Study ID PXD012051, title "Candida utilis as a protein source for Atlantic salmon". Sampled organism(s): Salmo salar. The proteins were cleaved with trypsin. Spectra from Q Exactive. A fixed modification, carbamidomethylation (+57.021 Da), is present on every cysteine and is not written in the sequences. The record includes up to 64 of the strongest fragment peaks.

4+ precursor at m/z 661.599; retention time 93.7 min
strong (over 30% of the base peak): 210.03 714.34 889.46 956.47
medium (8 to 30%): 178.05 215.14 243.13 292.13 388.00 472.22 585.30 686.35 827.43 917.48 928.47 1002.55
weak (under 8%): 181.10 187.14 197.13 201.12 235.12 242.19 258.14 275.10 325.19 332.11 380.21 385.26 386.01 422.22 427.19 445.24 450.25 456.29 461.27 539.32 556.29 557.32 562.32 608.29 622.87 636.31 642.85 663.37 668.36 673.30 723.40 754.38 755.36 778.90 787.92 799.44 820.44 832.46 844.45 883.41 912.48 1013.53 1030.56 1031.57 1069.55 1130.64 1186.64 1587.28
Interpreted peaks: 461.27 (y4), 562.32 (y5 +T), 663.37 (y6 +T), 889.46 (y8 +PE), 445.24 (y8 2+), 1002.55 (y9 +L), 1130.64 (y10 +K), 723.40 (y13 2+ +SDI), 787.92 (y14 2+ +E), 844.45 (y15 2+ +L), 472.22 (b4), 585.30 (b5 +L), 714.34 (b6 +E), 827.43 (b7 +L), 956.47 (b8 +E), 1069.55 (b9 +L), 258.14 (y2-NH3), 557.32 (y10-NH3 2+), 778.90 (y14-H2O 2+), 917.48 (b16-H2O 2+), 928.47 (a8), 215.14 (int. EL-CO), 242.19 (int. IK), 243.13 (int. EL), 332.11 (int. ESD)
Suggested sequence: RGEELELELESDIKLPETTSVQK
Estimated confidence: 99%
Alternatives: n/a
PTMs: none | Calculated mass: 2642.3651 Da | Cleavages seen: 13 of 22 | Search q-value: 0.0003 | Precursor neutral mass: 2642.367 Da | Residues the ladder does not order: R1-E4, S11-I13, P16-E17, S20-K23